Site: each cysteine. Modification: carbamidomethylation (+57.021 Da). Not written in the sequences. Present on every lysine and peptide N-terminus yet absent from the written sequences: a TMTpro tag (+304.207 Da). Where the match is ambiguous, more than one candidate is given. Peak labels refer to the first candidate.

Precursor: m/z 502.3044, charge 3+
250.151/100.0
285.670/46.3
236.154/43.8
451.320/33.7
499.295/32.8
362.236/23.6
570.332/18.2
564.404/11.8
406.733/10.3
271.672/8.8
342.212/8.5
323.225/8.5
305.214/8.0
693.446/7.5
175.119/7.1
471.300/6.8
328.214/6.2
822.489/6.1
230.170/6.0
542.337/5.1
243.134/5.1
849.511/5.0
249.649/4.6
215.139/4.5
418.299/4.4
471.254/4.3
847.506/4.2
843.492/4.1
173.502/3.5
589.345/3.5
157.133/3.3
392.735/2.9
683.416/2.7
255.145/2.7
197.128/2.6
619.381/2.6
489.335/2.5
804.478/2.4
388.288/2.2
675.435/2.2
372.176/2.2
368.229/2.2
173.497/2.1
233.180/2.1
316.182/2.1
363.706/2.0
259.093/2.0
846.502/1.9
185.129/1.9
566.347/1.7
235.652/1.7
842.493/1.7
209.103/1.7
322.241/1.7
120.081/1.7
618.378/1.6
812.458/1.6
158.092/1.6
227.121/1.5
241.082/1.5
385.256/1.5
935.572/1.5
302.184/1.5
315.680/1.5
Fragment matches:
ion	m/z
y1	451.32
y2	564.40
y3	693.45
y4	822.49
y5	935.57
b1	362.24
b2	499.30
b2++	250.15
b3	570.33
b3++	285.67
b4	683.42
b4++	342.21
b5	812.46
b5++	406.73
b6++	471.25
y3-H2O	675.44
y4-H2O	804.48
a2	471.30
a3	542.34
int(AL-CO)	157.13
int(AL)	185.13
int(HA)	209.10
int(LE-CO)	215.14
int(EE-H2O)	241.08
int(LE)	243.13
int(EE)	259.09
int(LEE)	372.18
cleaved tag	305.21
Assignment: GHALEEIK
ID confidence: 0.99
Modifications: only the fixed ones
Theoretical neutral mass: 1503.8906 Da
Error: +0.5 ppm
Bonds covered: 7 of 7
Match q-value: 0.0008
Protein's organism: Rattus norvegicus
Precursor neutral mass: 1503.891 Da
Order not fixed by the main ion series: none

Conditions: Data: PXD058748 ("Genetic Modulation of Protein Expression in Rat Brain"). Material from Rattus norvegicus was analysed. Experimental condition: material: whole brain. Protein digestion was performed with trypsin. The instrument was Orbitrap Fusion, and the fragmentation method was HCD.